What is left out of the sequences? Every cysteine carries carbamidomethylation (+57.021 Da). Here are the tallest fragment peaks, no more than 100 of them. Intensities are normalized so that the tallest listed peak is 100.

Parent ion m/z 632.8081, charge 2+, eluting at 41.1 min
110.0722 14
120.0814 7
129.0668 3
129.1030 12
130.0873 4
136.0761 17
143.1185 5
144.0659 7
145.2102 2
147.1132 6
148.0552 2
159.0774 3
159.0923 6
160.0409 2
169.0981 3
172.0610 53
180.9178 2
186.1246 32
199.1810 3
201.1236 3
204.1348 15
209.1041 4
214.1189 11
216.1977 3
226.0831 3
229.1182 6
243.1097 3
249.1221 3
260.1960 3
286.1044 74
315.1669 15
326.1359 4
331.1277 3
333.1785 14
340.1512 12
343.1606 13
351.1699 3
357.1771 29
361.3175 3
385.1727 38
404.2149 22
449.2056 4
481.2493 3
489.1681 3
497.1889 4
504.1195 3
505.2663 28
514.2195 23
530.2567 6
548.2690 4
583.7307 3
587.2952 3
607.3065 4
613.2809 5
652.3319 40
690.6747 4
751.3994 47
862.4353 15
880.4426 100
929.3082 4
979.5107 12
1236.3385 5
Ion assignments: 120.0814 is immonium F | 129.1030 is y1-H2O+ | 130.0873 is y1-NH3+ | 144.0659 is a1+ | 147.1132 is y1+ | 172.0610 is b1+ | 186.1246 is y2-H2O+ | 201.1236 is VE-CO internal | 204.1348 is y2+ | 214.1189 is NV internal | 229.1182 is VE internal | 249.1221 is FT internal | 286.1044 is b2+ | 315.1669 is y3-H2O+ | 333.1785 is y3+ | 343.1606 is NVE internal | 357.1771 is a3+ | 385.1727 is b3+ | 404.2149 is y4+ | 449.2056 is FTAE internal | 481.2493 is y9-H2O++ | 497.1889 is b4-NH3+ | 505.2663 is y5+ | 514.2195 is b4+ | 613.2809 is b5+ | 652.3319 is y6+ | 751.3994 is y7+ | 862.4353 is y8-H2O+ | 880.4426 is y8+ | 979.5107 is y9+
Leading candidate: [+42.0106]-ENVEVFTAEGK
Reliability: very high
Formula: C55H85N13O21; Precursor error: +2.6 ppm; Bonds covered: 10 of 10; Organism: Homo sapiens; Measured neutral mass: 1263.602 Da; Stretches of unproven order: none

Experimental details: Source species: Homo sapiens. Fragmentation type: HCD.